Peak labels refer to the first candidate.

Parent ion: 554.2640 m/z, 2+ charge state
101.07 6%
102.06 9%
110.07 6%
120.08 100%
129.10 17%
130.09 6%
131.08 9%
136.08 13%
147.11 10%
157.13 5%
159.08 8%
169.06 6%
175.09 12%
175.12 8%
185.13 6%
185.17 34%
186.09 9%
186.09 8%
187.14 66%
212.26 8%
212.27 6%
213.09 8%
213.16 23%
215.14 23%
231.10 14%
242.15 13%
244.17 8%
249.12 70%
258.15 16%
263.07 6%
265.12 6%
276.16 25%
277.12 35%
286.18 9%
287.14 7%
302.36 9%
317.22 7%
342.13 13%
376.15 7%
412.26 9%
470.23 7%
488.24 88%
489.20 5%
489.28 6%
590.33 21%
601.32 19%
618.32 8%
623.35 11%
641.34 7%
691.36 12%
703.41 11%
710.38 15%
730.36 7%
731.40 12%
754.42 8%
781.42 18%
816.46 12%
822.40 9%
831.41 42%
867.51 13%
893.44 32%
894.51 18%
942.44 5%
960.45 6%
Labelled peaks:
102.06  Imm-E
120.08  Imm-F
129.10  y(1)-H2O
130.09  y(1)-NH3
147.11  y(1)
213.09  PD internal
231.10  ET internal
249.12  a(2)
258.15  y(2)-H2O
276.16  y(2)
277.12  b(2)
342.13  PDE internal
470.23  y(4)-H2O
488.24  y(4)
489.20  b(4)-H2O
601.32  y(5)
730.36  y(6)
831.41  y(7)
942.44  y(8)-H2O
960.45  y(8)
Call: FETEIPDEK [99%]
Modifications: none | Molecular formula: C49H74N10O19 | Precursor error: +0.2 ppm | Share of listed intensity explained: 48% | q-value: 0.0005 | From protein: Acyl carrier protein (acpP, A0A0C9PEF6) | Location: 51-59 | Species: Legionella pneumophila | Specificity: one end was not made by the enzyme

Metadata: The sample material stems from Legionella pneumophila. The study asks how transmembrane-domain effectors of Legionella pneumophila are secreted by the type IVb (Dot/Icm) secretion system. Bacterial crude membranes were separated on a sucrose density gradient into 12 fractions, and fractions were analysed by in-gel digestion and LC-MS/MS to profile effector localisation. Some inner membrane samples were urea-extracted before analysis. Proteins were subjected to digestion with trypsin. Instrument: Q Exactive (fragmentation by HCD).